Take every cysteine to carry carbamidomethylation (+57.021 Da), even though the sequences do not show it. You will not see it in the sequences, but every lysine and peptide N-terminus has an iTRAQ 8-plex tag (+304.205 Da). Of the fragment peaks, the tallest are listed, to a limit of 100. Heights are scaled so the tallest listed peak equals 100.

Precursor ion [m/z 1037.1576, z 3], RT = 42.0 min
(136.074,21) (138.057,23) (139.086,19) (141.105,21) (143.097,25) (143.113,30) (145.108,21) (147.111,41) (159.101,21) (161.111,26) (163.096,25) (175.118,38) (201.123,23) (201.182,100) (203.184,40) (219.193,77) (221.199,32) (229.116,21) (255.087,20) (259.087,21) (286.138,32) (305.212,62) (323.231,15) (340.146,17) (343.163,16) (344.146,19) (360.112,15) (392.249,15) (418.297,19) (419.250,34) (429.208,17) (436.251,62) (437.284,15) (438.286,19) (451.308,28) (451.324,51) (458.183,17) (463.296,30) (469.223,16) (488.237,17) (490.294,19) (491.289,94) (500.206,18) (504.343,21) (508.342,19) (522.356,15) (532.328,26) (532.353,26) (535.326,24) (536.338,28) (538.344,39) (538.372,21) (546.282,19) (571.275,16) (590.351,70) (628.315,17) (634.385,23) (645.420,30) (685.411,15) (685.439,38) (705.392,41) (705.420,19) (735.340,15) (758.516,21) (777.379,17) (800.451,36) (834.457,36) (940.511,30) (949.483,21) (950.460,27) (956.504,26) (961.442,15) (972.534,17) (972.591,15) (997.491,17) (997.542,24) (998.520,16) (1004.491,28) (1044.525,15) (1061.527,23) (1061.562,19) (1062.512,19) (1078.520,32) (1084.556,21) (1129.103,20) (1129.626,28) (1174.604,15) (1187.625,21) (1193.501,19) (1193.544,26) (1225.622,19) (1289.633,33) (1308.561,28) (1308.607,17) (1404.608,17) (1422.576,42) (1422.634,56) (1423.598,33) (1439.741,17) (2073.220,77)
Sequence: WVDEDEDDGGLGDLDLGGM[+15.9949]DFSK (very high, 99%)
Modifications: oxidation on M19
Elemental formula: C119[13C]14H201N31[15N]2O50S
Calculated monoisotopic mass: 3108.4331 Da
Share of listed intensity explained: 28%
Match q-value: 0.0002
Observed mass: 3108.451 Da
Order not shown by the fragments: E4-E6, L11-L14, G18-M19
Matched peaks: 451.324 -> y1; 538.344 -> y2; 685.411 -> y3; 800.451 -> y4; 1004.491 -> y6; 1061.527 -> y7; 1174.604 -> y8; 1289.633 -> y9; 491.289 -> b1; 590.351 -> b2; 705.392 -> b3; 1078.520 -> b6; 1193.544 -> b7; 1308.561 -> b8; 1422.576 -> b10; 950.460 -> y16-NH3^2; 1404.608 -> b10-H2O; 463.296 -> a1; 286.138 -> int. LGD; 343.163 -> int. DGGL; 344.146 -> int. VDE; 305.212 -> whole tag

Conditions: Taxon: Arachis hypogaea. iTRAQ-labelled peptides pooled, fractionated by high-pH (pH 9.8) reversed-phase HPLC on a Prominence system, fractions analysed on a TripleTOF 5600. Sample conditions: run type: fraction series; material: shell; extract: high-pH reversed-phase peptide fraction; itraq channels: mixed treatment conditions. Digestion enzyme: trypsin. What were the spectra measured on? TripleTOF 5600.